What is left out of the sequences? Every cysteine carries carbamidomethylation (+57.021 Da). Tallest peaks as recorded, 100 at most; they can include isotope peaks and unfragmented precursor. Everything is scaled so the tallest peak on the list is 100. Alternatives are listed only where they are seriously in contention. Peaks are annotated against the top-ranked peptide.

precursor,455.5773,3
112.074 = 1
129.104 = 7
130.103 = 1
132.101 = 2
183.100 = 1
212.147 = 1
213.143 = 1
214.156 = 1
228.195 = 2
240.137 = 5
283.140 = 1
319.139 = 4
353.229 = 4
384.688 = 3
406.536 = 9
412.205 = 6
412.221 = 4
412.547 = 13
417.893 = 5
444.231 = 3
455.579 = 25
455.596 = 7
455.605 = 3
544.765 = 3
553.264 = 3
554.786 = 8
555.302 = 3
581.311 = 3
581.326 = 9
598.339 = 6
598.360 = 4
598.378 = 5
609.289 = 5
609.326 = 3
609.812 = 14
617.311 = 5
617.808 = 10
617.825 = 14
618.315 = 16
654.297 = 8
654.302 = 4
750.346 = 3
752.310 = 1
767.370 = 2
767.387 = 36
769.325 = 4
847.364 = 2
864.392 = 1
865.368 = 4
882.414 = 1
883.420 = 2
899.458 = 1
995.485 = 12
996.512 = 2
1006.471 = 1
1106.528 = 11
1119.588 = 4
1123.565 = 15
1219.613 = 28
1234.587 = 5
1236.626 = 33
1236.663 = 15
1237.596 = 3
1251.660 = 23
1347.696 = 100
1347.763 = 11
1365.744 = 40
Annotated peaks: no ion series assigned
Likeliest peptide: none found

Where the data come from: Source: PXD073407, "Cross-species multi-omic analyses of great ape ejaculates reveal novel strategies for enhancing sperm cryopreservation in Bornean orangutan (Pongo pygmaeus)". The study's record names Pan troglodytes and Pongo pygmaeus. Sample conditions: material: sperm cells. Proteins were subjected to digestion with trypsin. For these measurements the instrument was Orbitrap Fusion.